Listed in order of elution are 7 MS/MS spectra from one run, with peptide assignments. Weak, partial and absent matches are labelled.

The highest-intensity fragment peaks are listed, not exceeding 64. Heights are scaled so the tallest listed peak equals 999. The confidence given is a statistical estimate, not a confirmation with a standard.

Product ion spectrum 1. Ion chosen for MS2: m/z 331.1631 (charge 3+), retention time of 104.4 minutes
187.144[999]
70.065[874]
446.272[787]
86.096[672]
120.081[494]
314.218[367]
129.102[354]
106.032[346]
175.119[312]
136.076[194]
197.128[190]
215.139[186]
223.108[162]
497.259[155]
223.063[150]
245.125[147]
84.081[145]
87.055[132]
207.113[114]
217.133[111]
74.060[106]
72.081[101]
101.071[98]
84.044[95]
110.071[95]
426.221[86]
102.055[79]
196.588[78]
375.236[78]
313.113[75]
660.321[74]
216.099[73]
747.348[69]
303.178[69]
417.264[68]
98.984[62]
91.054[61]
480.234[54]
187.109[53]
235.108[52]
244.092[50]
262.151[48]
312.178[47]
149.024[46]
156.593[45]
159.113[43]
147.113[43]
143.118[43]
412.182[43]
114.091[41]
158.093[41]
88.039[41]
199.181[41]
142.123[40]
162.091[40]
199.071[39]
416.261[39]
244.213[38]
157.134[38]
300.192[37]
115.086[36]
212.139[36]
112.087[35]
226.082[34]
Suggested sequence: PFSYANHR, probability 90%
Explained peaks:
187.144[999] <n/a>
70.065[874] <P immonium>
446.272[787] <n/a>
86.096[672] <n/a>
120.081[494] <F immonium>
314.218[367] <n/a>
129.102[354] <n/a>
106.032[346] <n/a>
175.119[312] <y1>
136.076[194] <Y immonium>
197.128[190] <n/a>
215.139[186] <n/a>
223.108[162] <n/a>
497.259[155] <y4>
223.063[150] <n/a>
245.125[147] <b2>
84.081[145] <n/a>
87.055[132] <N immonium>
207.113[114] <n/a>
217.133[111] <a2>
74.060[106] <n/a>
72.081[101] <n/a>
101.071[98] <n/a>
84.044[95] <n/a>
110.071[95] <H immonium>
426.221[86] <y3>
102.055[79] <n/a>
196.588[78] <n/a>
375.236[78] <n/a>
313.113[75] <n/a>
660.321[74] <y5>
216.099[73] <n/a>
747.348[69] <y6>
303.178[69] <n/a>
417.264[68] <n/a>
98.984[62] <n/a>
91.054[61] <n/a>
480.234[54] <y4-NH3>
187.109[53] <n/a>
235.108[52] <n/a>
244.092[50] <n/a>
262.151[48] <n/a>
312.178[47] <y2>
149.024[46] <n/a>
156.593[45] <y2^2>
159.113[43] <n/a>
147.113[43] <n/a>
143.118[43] <n/a>
412.182[43] <n/a>
114.091[41] <n/a>
158.093[41] <y1-NH3>
88.039[41] <n/a>
199.181[41] <n/a>
142.123[40] <n/a>
162.091[40] <n/a>
199.071[39] <n/a>
416.261[39] <n/a>
244.213[38] <n/a>
157.134[38] <n/a>
300.192[37] <n/a>
115.086[36] <n/a>
212.139[36] <n/a>
112.087[35] <R-NH3 immonium>
226.082[34] <n/a>

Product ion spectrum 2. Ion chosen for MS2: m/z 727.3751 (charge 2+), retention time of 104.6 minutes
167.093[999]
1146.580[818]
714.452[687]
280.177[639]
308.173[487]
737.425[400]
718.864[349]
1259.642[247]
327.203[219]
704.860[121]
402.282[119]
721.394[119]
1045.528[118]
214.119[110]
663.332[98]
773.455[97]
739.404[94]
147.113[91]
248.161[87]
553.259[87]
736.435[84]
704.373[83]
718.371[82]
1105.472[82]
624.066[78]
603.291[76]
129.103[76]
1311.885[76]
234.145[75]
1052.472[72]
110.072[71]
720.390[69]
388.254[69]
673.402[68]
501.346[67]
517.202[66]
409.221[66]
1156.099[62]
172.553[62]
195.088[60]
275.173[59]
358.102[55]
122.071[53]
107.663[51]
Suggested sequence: H(cam)LTNEEAAEVRK, probability 80% or (cam)-HLTNEEAAEVRK, probability 10%
These differ only in where the modification sits.
Explained peaks for the leading candidate:
167.093[999] <a1>
1146.580[818] <y10>
714.452[687] <n/a>
280.177[639] <a2>
308.173[487] <b2>
737.425[400] <n/a>
718.864[349] <precursor-NH3^2>
1259.642[247] <n/a>
327.203[219] <n/a>
704.860[121] <n/a>
402.282[119] <y3>
721.394[119] <n/a>
1045.528[118] <y9>
214.119[110] <n/a>
663.332[98] <n/a>
773.455[97] <n/a>
739.404[94] <n/a>
147.113[91] <y1>
248.161[87] <n/a>
553.259[87] <n/a>
736.435[84] <n/a>
704.373[83] <n/a>
718.371[82] <precursor-H2O^2>
1105.472[82] <n/a>
624.066[78] <n/a>
603.291[76] <n/a>
129.103[76] <y1-H2O>
1311.885[76] <n/a>
234.145[75] <n/a>
1052.472[72] <b9>
110.072[71] <H immonium>
720.390[69] <n/a>
388.254[69] <n/a>
673.402[68] <y6>
501.346[67] <n/a>
517.202[66] <n/a>
409.221[66] <b3>
1156.099[62] <n/a>
172.553[62] <n/a>
195.088[60] <n/a>
275.173[59] <n/a>
358.102[55] <n/a>
122.071[53] <n/a>
107.663[51] <n/a>

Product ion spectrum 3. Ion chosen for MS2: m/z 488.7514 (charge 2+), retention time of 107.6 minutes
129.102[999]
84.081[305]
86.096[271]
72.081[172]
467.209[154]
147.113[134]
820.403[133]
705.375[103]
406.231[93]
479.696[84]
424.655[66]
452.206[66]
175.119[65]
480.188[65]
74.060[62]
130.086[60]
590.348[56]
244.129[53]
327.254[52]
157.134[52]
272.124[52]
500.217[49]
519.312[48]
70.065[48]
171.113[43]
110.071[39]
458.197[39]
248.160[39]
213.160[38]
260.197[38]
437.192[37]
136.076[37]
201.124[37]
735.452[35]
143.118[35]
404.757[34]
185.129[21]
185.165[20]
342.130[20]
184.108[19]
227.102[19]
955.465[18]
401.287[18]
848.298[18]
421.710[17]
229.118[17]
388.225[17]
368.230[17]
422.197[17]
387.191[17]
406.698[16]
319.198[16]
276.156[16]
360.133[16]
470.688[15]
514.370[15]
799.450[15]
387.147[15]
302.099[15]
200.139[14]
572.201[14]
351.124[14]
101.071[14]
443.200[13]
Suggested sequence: (cam)-VDDALSATK, probability 85%
Explained peaks:
129.102[999] <a1>
84.081[305] <K-NH3 immonium>
86.096[271] <L/I immonium>
72.081[172] <V immonium>
467.209[154] <n/a>
147.113[134] <y1>
820.403[133] <y8>
705.375[103] <y7>
406.231[93] <y4>
479.696[84] <n/a>
424.655[66] <n/a>
452.206[66] <n/a>
175.119[65] <n/a>
480.188[65] <n/a>
74.060[62] <T immonium>
130.086[60] <y1-NH3>
590.348[56] <y6>
244.129[53] <a2>
327.254[52] <n/a>
157.134[52] <AL-CO internal>
272.124[52] <b2>
500.217[49] <n/a>
519.312[48] <y5>
70.065[48] <n/a>
171.113[43] <n/a>
110.071[39] <n/a>
458.197[39] <n/a>
248.160[39] <y2>
213.160[38] <n/a>
260.197[38] <n/a>
437.192[37] <n/a>
136.076[37] <n/a>
201.124[37] <LS internal>
735.452[35] <n/a>
143.118[35] <n/a>
404.757[34] <n/a>
185.129[21] <AL internal>
185.165[20] <n/a>
342.130[20] <n/a>
184.108[19] <n/a>
227.102[19] <n/a>
955.465[18] <n/a>
401.287[18] <n/a>
848.298[18] <n/a>
421.710[17] <n/a>
229.118[17] <n/a>
388.225[17] <y4-H2O>
368.230[17] <n/a>
422.197[17] <n/a>
387.191[17] <n/a>
406.698[16] <n/a>
319.198[16] <y3>
276.156[16] <n/a>
360.133[16] <n/a>
470.688[15] <n/a>
514.370[15] <n/a>
799.450[15] <n/a>
387.147[15] <b3>
302.099[15] <DDA internal>
200.139[14] <n/a>
572.201[14] <n/a>
351.124[14] <n/a>
101.071[14] <n/a>
443.200[13] <n/a>

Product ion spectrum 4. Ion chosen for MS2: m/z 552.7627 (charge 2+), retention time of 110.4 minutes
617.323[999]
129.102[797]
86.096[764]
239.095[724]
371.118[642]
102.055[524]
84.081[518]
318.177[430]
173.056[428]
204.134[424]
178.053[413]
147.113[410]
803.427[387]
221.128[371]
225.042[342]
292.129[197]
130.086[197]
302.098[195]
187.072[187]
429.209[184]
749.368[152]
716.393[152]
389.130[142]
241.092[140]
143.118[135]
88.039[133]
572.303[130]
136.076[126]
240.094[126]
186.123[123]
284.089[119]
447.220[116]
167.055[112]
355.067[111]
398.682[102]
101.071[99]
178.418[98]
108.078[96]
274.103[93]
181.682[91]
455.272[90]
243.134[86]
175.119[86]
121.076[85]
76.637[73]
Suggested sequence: DGESVGIE(cam)NK, probability 20% or DGESVGLE(cam)NK, probability 20% or DGESVGIENK(cam), probability 10%
Explained peaks for the leading candidate:
617.323[999] <y5>
129.102[797] <y1-H2O>
86.096[764] <L/I immonium>
239.095[724] <n/a>
371.118[642] <b4-H2O>
102.055[524] <E immonium>
84.081[518] <K-NH3 immonium>
318.177[430] <n/a>
173.056[428] <b2>
204.134[424] <n/a>
178.053[413] <n/a>
147.113[410] <y1>
803.427[387] <y7>
221.128[371] <n/a>
225.042[342] <n/a>
292.129[197] <n/a>
130.086[197] <y1-NH3>
302.098[195] <b3>
187.072[187] <GE internal>
429.209[184] <y3-H2O>
749.368[152] <n/a>
716.393[152] <y6>
389.130[142] <b4>
241.092[140] <n/a>
143.118[135] <n/a>
88.039[133] <a1>
572.303[130] <n/a>
136.076[126] <n/a>
240.094[126] <n/a>
186.123[123] <n/a>
284.089[119] <b3-H2O>
447.220[116] <y3>
167.055[112] <n/a>
355.067[111] <n/a>
398.682[102] <n/a>
101.071[99] <n/a>
178.418[98] <n/a>
108.078[96] <n/a>
274.103[93] <a3>
181.682[91] <n/a>
455.272[90] <n/a>
243.134[86] <n/a>
175.119[86] <n/a>
121.076[85] <n/a>
76.637[73] <n/a>

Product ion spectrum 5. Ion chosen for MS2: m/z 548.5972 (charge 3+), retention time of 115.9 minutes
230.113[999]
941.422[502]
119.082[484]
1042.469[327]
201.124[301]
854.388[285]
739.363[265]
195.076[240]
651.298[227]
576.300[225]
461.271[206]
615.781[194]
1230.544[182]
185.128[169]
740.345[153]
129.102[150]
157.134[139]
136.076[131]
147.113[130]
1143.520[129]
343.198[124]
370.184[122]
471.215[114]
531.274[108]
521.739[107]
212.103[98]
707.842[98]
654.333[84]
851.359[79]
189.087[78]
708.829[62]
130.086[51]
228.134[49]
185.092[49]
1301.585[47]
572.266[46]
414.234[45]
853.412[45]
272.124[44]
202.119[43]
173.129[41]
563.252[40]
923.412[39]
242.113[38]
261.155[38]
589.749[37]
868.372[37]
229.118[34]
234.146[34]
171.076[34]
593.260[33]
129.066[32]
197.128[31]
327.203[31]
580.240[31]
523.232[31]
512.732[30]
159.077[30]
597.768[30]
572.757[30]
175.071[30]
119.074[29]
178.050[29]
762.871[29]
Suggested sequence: TQIASTTSDYDK(cam)EK, probability 50% or TQIASTTSDYDKE(cam)K, probability 25%
These differ only in where the modification sits.
Explained peaks for the leading candidate:
230.113[999] <b2>
941.422[502] <y7>
119.082[484] <n/a>
1042.469[327] <y8>
201.124[301] <n/a>
854.388[285] <y6>
739.363[265] <y5>
195.076[240] <n/a>
651.298[227] <y11^2>
576.300[225] <y4>
461.271[206] <y3>
615.781[194] <y10^2>
1230.544[182] <y10>
185.128[169] <IA internal>
740.345[153] <n/a>
129.102[150] <y1-H2O>
157.134[139] <IA-CO internal>
136.076[131] <Y immonium>
147.113[130] <y1>
1143.520[129] <y9>
343.198[124] <b3>
370.184[122] <y5^2>
471.215[114] <y7^2>
531.274[108] <n/a>
521.739[107] <y8^2>
212.103[98] <b2-H2O>
707.842[98] <y12^2>
654.333[84] <n/a>
851.359[79] <n/a>
189.087[78] <ST internal>
708.829[62] <n/a>
130.086[51] <y1-NH3>
228.134[49] <n/a>
185.092[49] <n/a>
1301.585[47] <y11>
572.266[46] <y9^2>
414.234[45] <b4>
853.412[45] <n/a>
272.124[44] <n/a>
202.119[43] <a2>
173.129[41] <n/a>
563.252[40] <y9-H2O^2>
923.412[39] <y7-H2O>
242.113[38] <n/a>
261.155[38] <n/a>
589.749[37] <n/a>
868.372[37] <n/a>
229.118[34] <n/a>
234.146[34] <n/a>
171.076[34] <ST-H2O internal>
593.260[33] <YDK(cam)E internal>
129.066[32] <n/a>
197.128[31] <n/a>
327.203[31] <n/a>
580.240[31] <n/a>
523.232[31] <n/a>
512.732[30] <y8-H2O^2>
159.077[30] <AS internal>
597.768[30] <n/a>
572.757[30] <n/a>
175.071[30] <n/a>
119.074[29] <n/a>
178.050[29] <n/a>
762.871[29] <y13-H2O^2>

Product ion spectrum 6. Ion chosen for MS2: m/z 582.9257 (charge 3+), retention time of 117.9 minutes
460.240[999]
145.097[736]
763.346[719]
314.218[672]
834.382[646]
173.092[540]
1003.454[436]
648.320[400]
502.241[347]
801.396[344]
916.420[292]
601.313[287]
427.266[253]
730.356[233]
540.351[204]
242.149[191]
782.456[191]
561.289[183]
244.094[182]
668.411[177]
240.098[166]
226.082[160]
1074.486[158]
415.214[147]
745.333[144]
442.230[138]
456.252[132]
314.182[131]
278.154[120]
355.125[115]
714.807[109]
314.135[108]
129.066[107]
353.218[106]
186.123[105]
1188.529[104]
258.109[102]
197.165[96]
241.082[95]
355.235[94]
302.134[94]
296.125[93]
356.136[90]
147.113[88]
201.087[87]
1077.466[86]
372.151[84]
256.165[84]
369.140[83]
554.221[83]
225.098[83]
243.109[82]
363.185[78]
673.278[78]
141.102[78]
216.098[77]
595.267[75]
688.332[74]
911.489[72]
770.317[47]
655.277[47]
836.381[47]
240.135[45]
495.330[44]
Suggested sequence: TAEQQN(deam)ASDAEVSHMK, probability 40% or TAEQ(deam)QNASDAEVSHMK, probability 30% or TAEQQ(deam)NASDAEVSHMK, probability 25%
These differ only in where the modification sits.
Explained peaks for the leading candidate:
460.240[999] <n/a>
145.097[736] <a2>
763.346[719] <n/a>
314.218[672] <n/a>
834.382[646] <n/a>
173.092[540] <b2>
1003.454[436] <y9>
648.320[400] <n/a>
502.241[347] <y4>
801.396[344] <y7>
916.420[292] <y8>
601.313[287] <y5>
427.266[253] <n/a>
730.356[233] <y6>
540.351[204] <n/a>
242.149[191] <n/a>
782.456[191] <n/a>
561.289[183] <n/a>
244.094[182] <n/a>
668.411[177] <n/a>
240.098[166] <n/a>
226.082[160] <n/a>
1074.486[158] <y10>
415.214[147] <y3>
745.333[144] <n/a>
442.230[138] <n/a>
456.252[132] <n/a>
314.182[131] <n/a>
278.154[120] <y2>
355.125[115] <n/a>
714.807[109] <y13-NH3^2>
314.135[108] <n/a>
129.066[107] <n/a>
353.218[106] <n/a>
186.123[105] <n/a>
1188.529[104] <n/a>
258.109[102] <n/a>
197.165[96] <n/a>
241.082[95] <n/a>
355.235[94] <n/a>
302.134[94] <b3>
296.125[93] <n/a>
356.136[90] <SHM internal>
147.113[88] <y1>
201.087[87] <n/a>
1077.466[86] <n/a>
372.151[84] <QQN(deam) internal>
256.165[84] <n/a>
369.140[83] <n/a>
554.221[83] <n/a>
225.098[83] <n/a>
243.109[82] <y4-NH3^2>
363.185[78] <n/a>
673.278[78] <b6>
141.102[78] <n/a>
216.098[77] <n/a>
595.267[75] <y11^2>
688.332[74] <n/a>
911.489[72] <n/a>
770.317[47] <n/a>
655.277[47] <b6-H2O>
836.381[47] <n/a>
240.135[45] <n/a>
495.330[44] <n/a>

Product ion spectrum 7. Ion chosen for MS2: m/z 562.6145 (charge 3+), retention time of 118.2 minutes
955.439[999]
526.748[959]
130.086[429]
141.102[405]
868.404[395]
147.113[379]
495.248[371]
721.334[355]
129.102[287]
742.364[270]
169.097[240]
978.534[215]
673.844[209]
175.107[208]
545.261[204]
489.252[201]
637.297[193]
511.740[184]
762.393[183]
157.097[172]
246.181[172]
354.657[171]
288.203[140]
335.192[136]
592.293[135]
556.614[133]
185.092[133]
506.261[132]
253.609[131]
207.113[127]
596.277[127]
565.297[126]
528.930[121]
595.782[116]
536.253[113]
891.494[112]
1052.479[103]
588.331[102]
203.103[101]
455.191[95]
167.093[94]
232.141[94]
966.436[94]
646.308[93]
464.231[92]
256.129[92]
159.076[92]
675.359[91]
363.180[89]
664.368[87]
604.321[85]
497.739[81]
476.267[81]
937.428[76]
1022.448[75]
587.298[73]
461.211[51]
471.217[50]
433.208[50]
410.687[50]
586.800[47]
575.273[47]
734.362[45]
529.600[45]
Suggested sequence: TTHSSH(cam)SGGLVSTMVK, probability 85%
Explained peaks:
955.439[999] <n/a>
526.748[959] <n/a>
130.086[429] <y1-NH3>
141.102[405] <n/a>
868.404[395] <n/a>
147.113[379] <y1>
495.248[371] <y14^3>
721.334[355] <n/a>
129.102[287] <y1-H2O>
742.364[270] <y14^2>
169.097[240] <n/a>
978.534[215] <y10>
673.844[209] <y13^2>
175.107[208] <a2>
545.261[204] <n/a>
489.252[201] <n/a>
637.297[193] <n/a>
511.740[184] <b10^2>
762.393[183] <n/a>
157.097[172] <n/a>
246.181[172] <y2>
354.657[171] <b6^2>
288.203[140] <n/a>
335.192[136] <n/a>
592.293[135] <n/a>
556.614[133] <precursor-H2O^3>
185.092[133] <b2-H2O>
506.261[132] <n/a>
253.609[131] <n/a>
207.113[127] <n/a>
596.277[127] <n/a>
565.297[126] <y5>
528.930[121] <y15^3>
595.782[116] <b12-H2O^2>
536.253[113] <n/a>
891.494[112] <y9>
1052.479[103] <n/a>
588.331[102] <n/a>
203.103[101] <b2>
455.191[95] <b9^2>
167.093[94] <n/a>
232.141[94] <n/a>
966.436[94] <n/a>
646.308[93] <b13-H2O^2>
464.231[92] <n/a>
256.129[92] <n/a>
159.076[92] <n/a>
675.359[91] <n/a>
363.180[89] <n/a>
664.368[87] <y6>
604.321[85] <n/a>
497.739[81] <n/a>
476.267[81] <n/a>
937.428[76] <n/a>
1022.448[75] <b10>
587.298[73] <n/a>
461.211[51] <n/a>
471.217[50] <n/a>
433.208[50] <n/a>
410.687[50] <n/a>
586.800[47] <y11^2>
575.273[47] <n/a>
734.362[45] <n/a>
529.600[45] <n/a>

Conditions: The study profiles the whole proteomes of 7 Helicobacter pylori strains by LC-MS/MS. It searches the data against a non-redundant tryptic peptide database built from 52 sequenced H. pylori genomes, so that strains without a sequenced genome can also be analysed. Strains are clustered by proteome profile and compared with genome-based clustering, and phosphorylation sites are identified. Sample conditions: organism: Helicobacter pylori. Protein cleavage by trypsin.